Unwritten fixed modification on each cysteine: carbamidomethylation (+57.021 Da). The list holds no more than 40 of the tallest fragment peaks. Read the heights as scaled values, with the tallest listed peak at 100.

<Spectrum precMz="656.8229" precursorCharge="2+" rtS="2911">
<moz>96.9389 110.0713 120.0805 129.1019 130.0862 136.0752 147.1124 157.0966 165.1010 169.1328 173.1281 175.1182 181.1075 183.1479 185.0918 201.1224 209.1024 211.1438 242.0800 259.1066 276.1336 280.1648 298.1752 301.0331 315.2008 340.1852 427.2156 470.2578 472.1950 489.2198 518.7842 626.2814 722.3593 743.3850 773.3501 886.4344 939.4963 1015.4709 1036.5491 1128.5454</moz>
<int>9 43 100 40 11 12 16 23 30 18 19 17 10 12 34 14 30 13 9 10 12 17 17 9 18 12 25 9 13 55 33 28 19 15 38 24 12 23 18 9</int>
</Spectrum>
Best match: SPLELFHPGCR
Confidence: very high
Mods: only the fixed ones; Calculated mass: 1311.6394 Da; Mass error: -6.2 ppm; Matched intensity: 57%; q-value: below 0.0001; Protein match: histidine kinase (NITMOv2_3991, A0A0K2GHE1); Residues: 331-341; Taxon: Nitrospira moscoviensis; Observed mass: 1311.631 Da
Identified fragments:
* 110.0713 = imm H
* 120.0805 = imm F
* 157.0966 = a2
* 175.1182 = y1
* 183.1479 = int(PL-CO)
* 185.0918 = b2
* 211.1438 = int(PL)
* 280.1648 = b3-H2O
* 298.1752 = b3
* 340.1852 = int(PLE)
* 427.2156 = b4
* 472.1950 = y4-NH3
* 489.2198 = y4
* 626.2814 = y5
* 773.3501 = y6
* 886.4344 = y7
* 1015.4709 = y8
* 1128.5454 = y9

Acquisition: Source species: Nitrospira moscoviensis. Soluble proteins: bead/sonication lysis, TCA precipitation, urea, DTT/IAM, trypsin, high pH RP fractionation (8 fractions). Membranes: French press, ultracentrifugation, DDM solubilisation, LysC/trypsin/chymotrypsin digests, Oasis HLB. Nano-LC DDA on Q Exactive Plus, duplicate injections. The sample: run type: fraction series; strain: M-1; genome: NZ_CP011801.1; material: cells; medium: NOB mineral salts medium with nitrite; setting: membrane bioreactor, steady state; extract: soluble protein fraction, high pH reversed-phase fractionated; fraction: high pH fraction 6. Digestion: trypsin.